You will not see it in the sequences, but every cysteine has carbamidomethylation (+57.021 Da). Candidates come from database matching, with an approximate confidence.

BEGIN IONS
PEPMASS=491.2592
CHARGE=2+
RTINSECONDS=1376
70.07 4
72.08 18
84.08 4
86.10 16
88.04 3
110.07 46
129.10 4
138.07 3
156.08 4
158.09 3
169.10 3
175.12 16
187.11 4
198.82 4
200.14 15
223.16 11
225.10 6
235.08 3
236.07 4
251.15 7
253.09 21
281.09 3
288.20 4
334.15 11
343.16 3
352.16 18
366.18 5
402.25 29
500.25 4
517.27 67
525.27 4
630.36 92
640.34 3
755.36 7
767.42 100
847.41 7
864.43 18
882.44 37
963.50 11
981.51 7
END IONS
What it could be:
  VDHIDNIR	0.99
PTMs: none; Elemental formula: C41H68N14O14; Calculated mass: 980.5039 Da; Matched intensity: 87%; Backbone bonds with an ion: 7 of 7; Measured neutral mass: 980.504 Da; Residues whose order the peaks leave open: none
Peak annotations:
72.08 V immonium
86.10 L/I immonium
88.04 D immonium
110.07 H immonium
158.09 y1-NH3
175.12 y1
187.11 a2
223.16 int(HI-CO)
225.10 int(DH-CO)
251.15 int(HI)
253.09 int(DH)
288.20 y2
334.15 b3-H2O
343.16 int(IDN)
352.16 b3
366.18 int(DHI)
402.25 y3
500.25 y4-NH3
517.27 y4
630.36 y5
767.42 y6
864.43 y7-H2O
882.44 y7
981.51 precursor

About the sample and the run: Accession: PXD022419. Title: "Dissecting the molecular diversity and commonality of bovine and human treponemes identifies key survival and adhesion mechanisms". The sample: organism: Treponema phagedenis; material: cell pellet. Proteins were proteolysed with trypsin. The mass spectrometer used for acquisition was Q Exactive.